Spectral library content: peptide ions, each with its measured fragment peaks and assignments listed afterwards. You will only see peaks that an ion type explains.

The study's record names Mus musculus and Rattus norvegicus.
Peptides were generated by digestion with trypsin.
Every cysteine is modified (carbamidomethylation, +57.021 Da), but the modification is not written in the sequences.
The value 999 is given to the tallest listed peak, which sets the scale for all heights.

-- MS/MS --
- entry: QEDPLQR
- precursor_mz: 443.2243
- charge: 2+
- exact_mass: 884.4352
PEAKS
757.388/33 y_6
628.342/92 y_5
513.315/999 y_4
496.284/41 y_4-NH3
416.263/113 y_3
373.135/44 b_3
314.676/25 y_5++
258.109/44 b_2
257.160/229 y_4++
245.077/72 internal-ED
230.115/24 a_2
227.067/37 internal-ED-H2O
175.120/93 y_1
158.093/19 y_1-NH3
102.055/123 imm E
101.071/66 a_1
Confidence in the match: 99%

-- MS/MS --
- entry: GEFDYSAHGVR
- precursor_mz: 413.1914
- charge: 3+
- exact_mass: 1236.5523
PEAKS
904.423/142 y_8
789.396/229 y_7
626.336/400 y_6
539.308/164 y_5
468.267/275 y_4
452.717/105 y_8++
395.203/166 y_7++
331.207/231 y_3
313.672/174 y_6++
279.099/47 internal-DY
270.155/80 y_5++
263.102/128 internal-FD
251.103/218 internal-YS
235.107/92 internal-FD-CO
234.638/164 y_4++
233.092/43 internal-YS-H2O
187.072/214 b_2
175.119/155 y_1
159.077/493 a_2
136.076/421 imm Y
120.081/999 imm F
110.072/200 imm H
102.055/155 imm E
Confidence in the match: 99%